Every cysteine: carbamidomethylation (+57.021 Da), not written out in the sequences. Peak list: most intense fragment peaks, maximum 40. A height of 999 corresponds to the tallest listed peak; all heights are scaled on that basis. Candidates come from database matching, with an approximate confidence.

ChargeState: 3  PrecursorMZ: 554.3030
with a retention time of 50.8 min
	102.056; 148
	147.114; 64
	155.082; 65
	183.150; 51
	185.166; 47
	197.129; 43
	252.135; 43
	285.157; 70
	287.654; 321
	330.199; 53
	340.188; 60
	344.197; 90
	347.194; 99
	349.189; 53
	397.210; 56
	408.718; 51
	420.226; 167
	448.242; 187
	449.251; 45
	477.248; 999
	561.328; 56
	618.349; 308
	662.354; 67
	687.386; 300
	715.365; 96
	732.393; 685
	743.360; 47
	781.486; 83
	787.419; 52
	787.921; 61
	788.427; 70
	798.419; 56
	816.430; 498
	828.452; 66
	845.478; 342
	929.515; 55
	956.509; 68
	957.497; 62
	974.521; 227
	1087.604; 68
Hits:
1) PGPPAGPLEINGLTAEK, secure
Share of listed intensity explained: 83%; From protein: Titin (TTN, Q8WZ42); Organism: Homo sapiens
Annotation: [(102.06, "imm. E"), (147.11, "y1"), (155.08, "b2"), (252.14, "b3"), (285.16, "int. ING"), (340.19, "int. PLE"), (347.19, "y3"), (349.19, "b4"), (397.21, "int. GPLE"), (420.23, "b5"), (448.24, "y4"), (449.25, "a6"), (477.25, "b6"), (561.33, "y5"), (618.35, "y6"), (687.39, "b8"), (715.37, "y7-NH3"), (732.39, "y7"), (798.42, "b9-H2O"), (816.43, "b9"), (828.45, "y8-NH3"), (845.48, "y8"), (929.52, "b10"), (956.51, "y9-H2O"), (957.50, "y9-NH3"), (974.52, "y9"), (1087.60, "y10")]

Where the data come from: Sample origin: Homo sapiens. Experimental condition: clinical group: histologically normal; time: adult; material: heart; extract: basic reversed-phase peptide fractionation; method: basic reversed-phase fractionation, LTQ Orbitrap Velos; fraction: 13. The digesting enzyme was trypsin. Frag. method: HCD.